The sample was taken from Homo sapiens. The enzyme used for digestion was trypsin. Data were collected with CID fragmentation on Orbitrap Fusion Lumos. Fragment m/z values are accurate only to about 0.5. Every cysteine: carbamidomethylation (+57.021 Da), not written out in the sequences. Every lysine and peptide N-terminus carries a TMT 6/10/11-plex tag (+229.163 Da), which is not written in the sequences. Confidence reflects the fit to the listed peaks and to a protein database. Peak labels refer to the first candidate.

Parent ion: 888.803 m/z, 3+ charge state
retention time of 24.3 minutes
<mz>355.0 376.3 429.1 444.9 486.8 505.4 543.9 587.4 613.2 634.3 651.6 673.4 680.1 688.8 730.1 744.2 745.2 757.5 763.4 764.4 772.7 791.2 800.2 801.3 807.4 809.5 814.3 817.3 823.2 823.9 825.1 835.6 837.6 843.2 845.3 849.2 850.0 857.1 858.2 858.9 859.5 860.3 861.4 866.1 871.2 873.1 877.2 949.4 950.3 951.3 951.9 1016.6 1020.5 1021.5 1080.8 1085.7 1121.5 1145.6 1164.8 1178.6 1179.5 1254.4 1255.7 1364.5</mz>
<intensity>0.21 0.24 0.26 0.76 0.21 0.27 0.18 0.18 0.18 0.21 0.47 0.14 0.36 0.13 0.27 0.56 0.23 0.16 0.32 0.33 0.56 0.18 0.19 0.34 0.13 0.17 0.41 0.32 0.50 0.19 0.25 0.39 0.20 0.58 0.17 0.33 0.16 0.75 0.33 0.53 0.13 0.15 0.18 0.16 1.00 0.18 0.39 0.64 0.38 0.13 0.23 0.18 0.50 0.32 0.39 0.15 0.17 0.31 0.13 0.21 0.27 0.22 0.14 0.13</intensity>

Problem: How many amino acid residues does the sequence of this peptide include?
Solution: Residue count: 19.

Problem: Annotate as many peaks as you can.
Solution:
* 376.3 = y1 +K
* 505.4 = y2 +E
* 634.3 = y3 +E
* 763.4 = y4 +E
* 949.4 = y6 +GE
* 1020.5 = y7 +A
* 1121.5 = y8 +T
* 1178.6 = y9 +G
* 587.4 = b1 +K
* 486.8 = b5++
* 1085.7 = b6 +I
* 651.6 = b8++ +SE
* 680.1 = b9++ +G
* 744.2 = b10++ +Q
* 772.7 = b11++ +G
* 823.2 = b12++ +T
* 858.9 = b13++ +A
* 951.9 = b15++ +GE
* 1080.8 = b17++ +EE
* 673.4 = y11-H2O++
* 950.3 = y6 isotope
* 1021.5 = y7 isotope

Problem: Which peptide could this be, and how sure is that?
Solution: KQEAGISEGQGTAGEEEEK
Reliability: 99%

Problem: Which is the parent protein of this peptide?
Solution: Density-regulated protein (DENR, O43583), residues 75 to 93.

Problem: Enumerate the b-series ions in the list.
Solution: b1, b5, b6, b8, b9, b10, b11, b12, b13, b15 and b17.